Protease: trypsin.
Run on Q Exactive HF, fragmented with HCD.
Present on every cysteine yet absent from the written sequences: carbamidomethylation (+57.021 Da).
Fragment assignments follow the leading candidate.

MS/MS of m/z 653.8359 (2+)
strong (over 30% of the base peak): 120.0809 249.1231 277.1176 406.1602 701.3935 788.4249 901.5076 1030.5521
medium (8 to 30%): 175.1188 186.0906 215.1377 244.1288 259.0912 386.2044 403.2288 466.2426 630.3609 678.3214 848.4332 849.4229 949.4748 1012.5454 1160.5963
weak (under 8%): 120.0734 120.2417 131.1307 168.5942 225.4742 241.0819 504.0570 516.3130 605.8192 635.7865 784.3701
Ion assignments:
ion	m/z
y7	788.4249
Imm-F	120.0809
y9	1030.5521
a2	249.1231
b2	277.1176
y8	901.5076
y6	701.3935
b3	406.1602
y1	175.1188
y5	630.3609
int(EE)	259.0912
y3	403.2288
y9-H2O	1012.5454
y3-NH3	386.2044
y4	516.3130
int(EE-H2O)	241.0819
What it could be:
1. FEELSANLVER - 0.99
Theoretical neutral mass: 1305.6565 Da
Error: +0.6 ppm
Share of listed intensity explained: 79%
Bonds covered: 8 of 10
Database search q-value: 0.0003